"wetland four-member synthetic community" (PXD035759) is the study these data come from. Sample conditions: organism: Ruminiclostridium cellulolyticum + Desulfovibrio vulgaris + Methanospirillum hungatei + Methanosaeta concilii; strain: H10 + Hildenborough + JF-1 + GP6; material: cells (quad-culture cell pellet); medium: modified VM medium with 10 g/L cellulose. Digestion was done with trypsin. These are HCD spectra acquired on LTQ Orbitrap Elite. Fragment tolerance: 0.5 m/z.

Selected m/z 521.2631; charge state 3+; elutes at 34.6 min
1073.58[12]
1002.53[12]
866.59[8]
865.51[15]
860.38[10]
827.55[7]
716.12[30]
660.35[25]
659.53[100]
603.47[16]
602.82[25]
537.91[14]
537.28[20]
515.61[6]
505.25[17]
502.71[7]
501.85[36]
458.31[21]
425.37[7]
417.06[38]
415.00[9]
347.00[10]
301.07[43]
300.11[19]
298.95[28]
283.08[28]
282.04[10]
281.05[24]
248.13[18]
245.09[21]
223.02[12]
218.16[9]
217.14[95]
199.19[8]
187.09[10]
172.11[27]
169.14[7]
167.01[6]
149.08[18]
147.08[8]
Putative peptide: MIIMAHDYEPLTK
Estimated probability: 0.99
PTMs: none | Theoretical neutral mass: 1560.7680 Da | Share of listed intensity explained: 51% | Taxon: Ruminiclostridium cellulolyticum | Precursor neutral mass: 1560.767 Da | Stretches of unproven order: D7-E9, P10-L11
Fragment ions:
1073.58[12] y9
1002.53[12] y8
866.59[8] y7+i
865.51[15] y7
860.38[10] ?
827.55[7] ?
716.12[30] y12²⁺
660.35[25] ?
659.53[100] y11²⁺
603.47[16] ?
602.82[25] y10²⁺
537.91[14] ?
537.28[20] y9²⁺
515.61[6] prec-H2O³⁺
505.25[17] ?
502.71[7] ?
501.85[36] y8²⁺
458.31[21] y4
425.37[7] ?
417.06[38] ?
415.00[9] ?
347.00[10] ?
301.07[43] ?
300.11[19] ?
298.95[28] ?
283.08[28] ?
282.04[10] ?
281.05[24] ?
248.13[18] y2
245.09[21] b2
223.02[12] ?
218.16[9] ?
217.14[95] a2
199.19[8] ?
187.09[10] ?
172.11[27] ?
169.14[7] ?
167.01[6] ?
149.08[18] ?
147.08[8] y1